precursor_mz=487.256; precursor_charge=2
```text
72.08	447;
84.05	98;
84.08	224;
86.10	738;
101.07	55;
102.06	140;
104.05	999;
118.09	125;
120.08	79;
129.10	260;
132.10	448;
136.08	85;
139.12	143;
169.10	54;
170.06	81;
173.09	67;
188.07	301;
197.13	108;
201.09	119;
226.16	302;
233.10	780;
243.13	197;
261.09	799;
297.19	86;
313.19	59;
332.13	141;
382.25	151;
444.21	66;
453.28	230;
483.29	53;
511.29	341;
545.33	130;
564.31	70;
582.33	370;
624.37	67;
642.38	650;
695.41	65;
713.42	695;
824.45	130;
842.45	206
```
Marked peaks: 72.08 Imm-V, 84.05 Imm-E-H2O, 84.08 Imm-K-NH3, 86.10 Imm-L/I, 102.06 Imm-E, 104.05 Imm-M, 132.10 y1+, 169.10 int(AP), 173.09 int(EA-CO), 201.09 int(EA), 226.16 int(PK), 233.10 a2+, 243.13 y2-H2O+, 261.09 b2+, 297.19 int(APK), 332.13 b3+, 382.25 int(PKGV), 511.29 int(PKGVE), 545.33 y5+, 624.37 y6-H2O+, 642.38 y6+, 695.41 y7-H2O+, 713.42 y7+
Peptide call: MEAPKGVEI
Confidence in the match: high, 99%
Formula: C42H72N10O14S; Monoisotopic mass: 972.4950 Da; Explained intensity: 76%; Cleavages seen: 4 of 8; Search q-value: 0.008; From protein: Delta-sarcoglycan (SGCD, Q92629); Organism: Homo sapiens; Precursor neutral mass: 972.497 Da; Order not fixed by the main ion series: M1-E2, K5-E8

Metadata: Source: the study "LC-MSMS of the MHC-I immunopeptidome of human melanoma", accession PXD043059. The sample comes from Homo sapiens. Recorded for this sample: extract: MHC class I immunoprecipitated peptides. Digestion protocol: none (no protease). The measurements were made on orbitrap.